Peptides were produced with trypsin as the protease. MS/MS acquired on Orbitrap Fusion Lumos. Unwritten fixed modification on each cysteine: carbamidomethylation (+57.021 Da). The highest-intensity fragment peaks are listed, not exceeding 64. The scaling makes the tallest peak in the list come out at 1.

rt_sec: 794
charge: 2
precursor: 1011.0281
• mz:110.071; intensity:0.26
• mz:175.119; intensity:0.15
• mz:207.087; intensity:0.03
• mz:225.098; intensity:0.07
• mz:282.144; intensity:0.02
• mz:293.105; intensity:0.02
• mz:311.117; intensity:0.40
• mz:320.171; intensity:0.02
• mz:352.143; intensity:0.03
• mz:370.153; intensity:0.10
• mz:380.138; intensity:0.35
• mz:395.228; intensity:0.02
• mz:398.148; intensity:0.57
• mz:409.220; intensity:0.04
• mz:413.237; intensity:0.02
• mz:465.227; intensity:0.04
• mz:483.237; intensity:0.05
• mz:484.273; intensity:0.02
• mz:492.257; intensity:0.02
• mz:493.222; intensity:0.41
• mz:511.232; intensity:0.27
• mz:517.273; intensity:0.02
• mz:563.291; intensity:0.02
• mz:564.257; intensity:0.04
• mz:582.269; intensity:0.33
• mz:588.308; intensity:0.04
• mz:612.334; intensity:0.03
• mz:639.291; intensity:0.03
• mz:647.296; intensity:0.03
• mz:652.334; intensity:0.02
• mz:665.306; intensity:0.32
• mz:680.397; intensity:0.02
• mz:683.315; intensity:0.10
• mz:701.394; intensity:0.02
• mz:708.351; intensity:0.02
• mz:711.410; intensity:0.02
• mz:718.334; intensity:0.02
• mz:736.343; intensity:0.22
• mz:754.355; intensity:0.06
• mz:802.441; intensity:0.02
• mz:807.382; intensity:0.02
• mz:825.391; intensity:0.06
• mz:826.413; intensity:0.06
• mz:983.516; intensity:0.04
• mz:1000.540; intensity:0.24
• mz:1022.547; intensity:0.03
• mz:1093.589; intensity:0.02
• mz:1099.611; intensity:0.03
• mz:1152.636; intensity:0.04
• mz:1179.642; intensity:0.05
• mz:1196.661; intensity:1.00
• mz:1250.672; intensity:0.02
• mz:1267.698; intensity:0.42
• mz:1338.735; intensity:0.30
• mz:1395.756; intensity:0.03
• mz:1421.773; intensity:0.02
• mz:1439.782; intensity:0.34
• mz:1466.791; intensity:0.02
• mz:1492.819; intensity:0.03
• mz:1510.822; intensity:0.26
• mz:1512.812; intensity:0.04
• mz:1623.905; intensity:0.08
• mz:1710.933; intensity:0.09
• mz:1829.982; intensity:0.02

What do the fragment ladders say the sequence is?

The precursor ion at m/z 1011.0281 carries charge 2+, so its neutral mass is 2020.042 Da.

y series | from C-terminus | start H2O + H+ (19.018):
y1 175.119: +156.101 = R
y? 517.273: +342.154 = a stretch that the mass alone does not identify
y? 588.308: +71.035 = A
y? 701.394: +113.086 = L/I
y? 802.441: +101.047 = T
y? 1000.540: +198.099 = a gap (could be P + T, in either order)
y? 1099.611: +99.071 = V
y? 1196.661: +97.050 = P
y? 1267.698: +71.037 = A
y? 1338.735: +71.037 = A
y? 1439.782: +101.047 = T
y? 1510.822: +71.040 = A
y? 1623.905: +113.083 = L/I
y? 1710.933: +87.028 = S
Gap from the last y ion to MH+: 310.12 = a gap (could be F + Y, or M(+15.99) + Y, in either order)

b ladder from the N-terminus, baseline proton = 1.007:
b2 311.117: +310.110 = a gap (could be M(+15.99) + Y, in either order)
b3 398.148: +87.031 = S
b4 511.232: +113.084 = L/I
b5 582.269: +71.037 = A
b6 683.315: +101.046 = T
b7 754.355: +71.040 = A
b8 825.391: +71.036 = A

The steps fix {310.110}SLATAAPV{198.099}TLA{342.154}R, where a mass stands for residues that they leave open. Read L as L or I.

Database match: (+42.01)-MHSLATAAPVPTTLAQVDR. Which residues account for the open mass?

310.110: (+42.01)-MH, 310.110 by calculation
198.099: PT, 198.100 by calculation
342.154: QVD, 342.154 by calculation
Its calculated mass is 2020.041 Da, and the precursor gives 2020.042.

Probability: 0.99
Assignments:
imm. H	110.071
y1	175.119
int. HS-18	207.087
int. HS	225.098
b2-18	293.105
b2	311.117
a3	370.153
b3-18	380.138
int. PVPT	395.228
b3	398.148
int. HSLA	409.220
int. PTTL	413.237
a4	483.237
int. PTTLA	484.273
y9-17^2	492.257
b4-18	493.222
b4	511.232
y4	517.273
b5-18	564.257
b5	582.269
y5	588.308
int. PTTLAQ	612.334
b6-18	665.306
b6	683.315
y6	701.394
b7-18	736.343
b7	754.355
y7	802.441
b8-18	807.382
b8	825.391
y9-17	983.516
y9	1000.540
y10	1099.611
y11-17	1179.642
y11	1196.661
y12-17	1250.672
y12	1267.698
y13	1338.735
y14-18	1421.773
y14	1439.782
y15-18	1492.819
y15	1510.822
y16	1623.905
y17	1710.933
y18-18	1829.982